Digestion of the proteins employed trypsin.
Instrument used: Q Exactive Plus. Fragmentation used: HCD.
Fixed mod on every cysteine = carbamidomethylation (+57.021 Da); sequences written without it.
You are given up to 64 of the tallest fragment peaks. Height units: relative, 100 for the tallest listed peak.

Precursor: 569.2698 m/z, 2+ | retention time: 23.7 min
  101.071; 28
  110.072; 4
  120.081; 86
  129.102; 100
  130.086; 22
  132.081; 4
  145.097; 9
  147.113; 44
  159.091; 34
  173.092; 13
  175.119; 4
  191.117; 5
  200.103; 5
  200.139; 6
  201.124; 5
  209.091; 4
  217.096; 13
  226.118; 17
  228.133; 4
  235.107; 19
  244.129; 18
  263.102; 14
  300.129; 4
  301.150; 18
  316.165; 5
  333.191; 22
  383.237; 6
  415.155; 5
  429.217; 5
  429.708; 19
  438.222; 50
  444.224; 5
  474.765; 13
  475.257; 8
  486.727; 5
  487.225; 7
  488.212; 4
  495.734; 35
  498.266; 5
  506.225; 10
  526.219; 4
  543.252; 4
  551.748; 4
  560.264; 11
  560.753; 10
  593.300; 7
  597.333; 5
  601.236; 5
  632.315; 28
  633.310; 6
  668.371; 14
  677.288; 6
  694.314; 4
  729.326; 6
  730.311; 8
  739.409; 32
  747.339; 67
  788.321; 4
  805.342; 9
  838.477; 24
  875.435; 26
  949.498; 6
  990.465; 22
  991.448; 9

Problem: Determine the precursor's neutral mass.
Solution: 1136.525 Da, the result of (m/z minus 1.00728) times 2.

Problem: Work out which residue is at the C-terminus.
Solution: The residue is lysine (K).

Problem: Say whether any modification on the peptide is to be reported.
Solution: No, there is none to report.

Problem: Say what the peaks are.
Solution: y1 at 147.11, y2 at 333.19, y5 at 632.32, y6 at 747.34, y7 at 875.44, y7²⁺ at 438.22, y8 at 990.47, y8²⁺ at 495.73, b2 at 263.10, b4 at 506.23, b6 at 677.29, b7 at 805.34, y1-H2O at 129.10, y1-NH3 at 130.09, y2-NH3 at 316.17, y3-NH3 at 444.22, y6-H2O at 729.33, y6-NH3 at 730.31, y7-H2O²⁺ at 429.22, y7-NH3²⁺ at 429.71, y8-H2O²⁺ at 486.73, y8-NH3²⁺ at 487.23, b4-H2O at 488.21, b7-NH3 at 788.32, a2 at 235.11, p-H2O²⁺ at 560.26, p-NH3²⁺ at 560.75, int. DK at 244.13, int. GNQ at 300.13, int. DGNQ at 415.16, immonium Q at 101.07, immonium F at 120.08, immonium W at 159.09

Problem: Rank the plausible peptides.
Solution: FDKDGNQWK
Assignment confidence: 0.99
Likely co-fragmented peptide: TAQVAAVDHVK (2+), giving b2 at 173.09, b3 at 301.15, y3 at 383.24, y4 at 498.27, y5 at 597.33, y6 at 668.37, y7 at 739.41, y8 at 838.48